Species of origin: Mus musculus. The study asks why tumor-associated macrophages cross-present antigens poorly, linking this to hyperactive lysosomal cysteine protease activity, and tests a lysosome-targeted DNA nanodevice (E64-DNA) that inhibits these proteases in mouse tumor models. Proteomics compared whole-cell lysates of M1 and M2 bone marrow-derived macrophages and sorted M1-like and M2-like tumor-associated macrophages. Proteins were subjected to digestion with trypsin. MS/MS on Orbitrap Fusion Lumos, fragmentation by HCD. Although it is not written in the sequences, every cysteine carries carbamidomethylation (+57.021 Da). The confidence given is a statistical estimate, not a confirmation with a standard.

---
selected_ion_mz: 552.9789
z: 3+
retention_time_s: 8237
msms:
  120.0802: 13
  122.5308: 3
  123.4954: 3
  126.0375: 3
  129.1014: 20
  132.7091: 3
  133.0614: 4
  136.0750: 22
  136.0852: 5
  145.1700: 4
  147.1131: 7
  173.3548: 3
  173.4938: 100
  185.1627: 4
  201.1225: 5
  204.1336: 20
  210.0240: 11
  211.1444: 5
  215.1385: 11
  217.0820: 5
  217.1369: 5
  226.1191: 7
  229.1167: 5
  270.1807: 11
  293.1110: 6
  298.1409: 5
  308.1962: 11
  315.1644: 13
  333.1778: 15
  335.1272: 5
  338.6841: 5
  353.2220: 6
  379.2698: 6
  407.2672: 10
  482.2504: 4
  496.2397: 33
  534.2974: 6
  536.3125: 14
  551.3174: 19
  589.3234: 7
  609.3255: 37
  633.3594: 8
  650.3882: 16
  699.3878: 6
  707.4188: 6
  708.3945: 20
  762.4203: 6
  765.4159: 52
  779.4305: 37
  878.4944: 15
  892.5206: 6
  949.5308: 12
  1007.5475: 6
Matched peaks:
765.4159	y7+
609.3255	y5+
779.4305	b7+
496.2397	y4+
136.0750	immonium Y
708.3945	y6+
129.1014	y1-H2O+
204.1336	y2+
551.3174	b5+
650.3882	b6+
878.4944	y8+
333.1778	y3+
536.3125	int. PPLVE
315.1644	y3-H2O+
949.5308	b9+
270.1807	int. LGV
308.1962	int. PPL
407.2672	int. PPLV
633.3594	b6-NH3+
226.1191	b2-H2O+
147.1131	y1+
534.2974	b5-NH3+
293.1110	int. YE
1007.5475	y9+
892.5206	b8+
201.1225	int. VE-CO
229.1167	int. VE
211.1444	int. PL
Likeliest peptide: DKPPLVELGVLYEGK
Confidence: high, 99%
Mods: none
Chemical formula: C77H125N17O23
Precursor mass error: +0.9 ppm
Matched intensity: 65%
Cleavages seen: 10 of 14
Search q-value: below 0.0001
From protein: DENN domain-containing protein 4B (Dennd4b, Q3U1Y4)
Position in protein: 98-112
Protein's organism: Mus musculus
Order not shown by the fragments: D1-L5